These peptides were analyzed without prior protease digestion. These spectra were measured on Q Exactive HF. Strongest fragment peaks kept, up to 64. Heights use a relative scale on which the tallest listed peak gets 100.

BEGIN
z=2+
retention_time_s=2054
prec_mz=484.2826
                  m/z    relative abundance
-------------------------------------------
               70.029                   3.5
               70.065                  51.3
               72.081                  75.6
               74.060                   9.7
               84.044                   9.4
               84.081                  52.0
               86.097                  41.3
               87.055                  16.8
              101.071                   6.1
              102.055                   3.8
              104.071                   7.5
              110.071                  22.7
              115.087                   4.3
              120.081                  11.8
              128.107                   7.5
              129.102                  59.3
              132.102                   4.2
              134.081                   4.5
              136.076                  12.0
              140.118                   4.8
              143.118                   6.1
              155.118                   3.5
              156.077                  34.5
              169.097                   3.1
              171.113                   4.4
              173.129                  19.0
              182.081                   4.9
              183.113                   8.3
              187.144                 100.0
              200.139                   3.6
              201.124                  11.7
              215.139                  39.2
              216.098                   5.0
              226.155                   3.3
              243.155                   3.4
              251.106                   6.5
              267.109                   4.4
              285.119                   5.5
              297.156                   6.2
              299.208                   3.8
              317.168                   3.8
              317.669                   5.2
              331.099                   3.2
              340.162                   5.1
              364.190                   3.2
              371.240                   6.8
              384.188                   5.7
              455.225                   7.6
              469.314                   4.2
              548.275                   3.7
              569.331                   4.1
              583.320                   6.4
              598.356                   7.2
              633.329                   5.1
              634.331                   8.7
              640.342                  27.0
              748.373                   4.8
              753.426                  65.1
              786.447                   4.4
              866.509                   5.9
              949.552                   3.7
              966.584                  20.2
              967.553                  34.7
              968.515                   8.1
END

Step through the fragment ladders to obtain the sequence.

Converting the precursor at m/z 484.2826 (2+) to neutral mass gives 966.551 Da.

y ions, from the C-terminus, starting at water plus a proton (19.018):
y1 156.077: +137.059 = H
y2 285.119: +129.042 = E
y3 384.188: +99.069 = V
y4 455.225: +71.037 = A
y5 583.320: +128.095 = K
y6 640.342: +57.022 = G
y7 753.426: +113.084 = L/I
y8 866.509: +113.083 = L/I
From the last y ion to the intact peptide (MH+): 101.05 = T

Matched peptide: TIIGKAVEH. Calculated mass: 966.550 Da. The mass differences alone cannot distinguish L from I.

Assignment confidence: 0.99
Peaks accounted for: 156.077 is y1, 285.119 is y2, 384.188 is y3, 455.225 is y4, 583.320 is y5, 640.342 is y6, 753.426 is y7, 866.509 is y8, 215.139 is b2, 267.109 is y2-H2O, 74.060 is a1, 187.144 is a2, 967.553 is p, 143.118 is int. IG-CO, 171.113 is int. IG, 200.139 is int. KA, 299.208 is int. IGK, 72.081 is immonium V, 84.044 is immonium E-H2O, 84.081 is immonium K-NH3, 86.097 is immonium L/I, 102.055 is immonium E, 110.071 is immonium H